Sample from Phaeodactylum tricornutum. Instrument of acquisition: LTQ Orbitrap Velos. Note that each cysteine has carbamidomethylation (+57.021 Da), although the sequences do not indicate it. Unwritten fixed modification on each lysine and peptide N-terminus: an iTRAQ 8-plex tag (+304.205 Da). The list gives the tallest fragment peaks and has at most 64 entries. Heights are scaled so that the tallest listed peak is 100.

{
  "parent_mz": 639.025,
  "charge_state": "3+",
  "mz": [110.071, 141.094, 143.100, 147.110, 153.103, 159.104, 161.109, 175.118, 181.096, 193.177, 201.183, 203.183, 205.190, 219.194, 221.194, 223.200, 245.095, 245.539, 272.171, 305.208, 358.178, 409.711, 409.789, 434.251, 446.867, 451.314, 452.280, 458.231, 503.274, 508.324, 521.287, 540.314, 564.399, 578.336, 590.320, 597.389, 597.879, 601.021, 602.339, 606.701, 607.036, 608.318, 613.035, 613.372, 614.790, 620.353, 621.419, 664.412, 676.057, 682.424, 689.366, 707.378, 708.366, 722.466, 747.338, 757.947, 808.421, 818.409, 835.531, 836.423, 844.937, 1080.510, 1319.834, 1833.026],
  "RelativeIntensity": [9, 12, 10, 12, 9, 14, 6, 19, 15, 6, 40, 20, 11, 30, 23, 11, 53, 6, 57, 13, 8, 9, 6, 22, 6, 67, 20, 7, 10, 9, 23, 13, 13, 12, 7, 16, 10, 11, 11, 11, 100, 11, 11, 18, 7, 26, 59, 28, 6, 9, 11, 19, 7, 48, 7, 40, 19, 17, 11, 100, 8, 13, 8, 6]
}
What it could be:
  ESVSEPM(ox)LTGLK - 0.85
  ESVSEP(ox)MLTGLK - 0.15
The peaks do not settle the modification site.
Modifications: oxidation on M7; Molecular formula: C69[13C]14H143N19[15N]2O27S; Explained intensity: 40%
Identified fragments, assuming the first:
whole tag 305.208
internal-PM(ox)L 358.178
b1 434.251
y1 451.314
b2-H2O 503.274
y7-CH4SO 2+ 508.324
b2 521.287
y7 2+ 540.314
y2 564.399
b3-H2O 602.339
b3 620.353
y3 621.419
b4-H2O 689.366
b4 707.378
y4 722.466
a5 808.421
b5-H2O 818.409
b5 836.423
b7 1080.510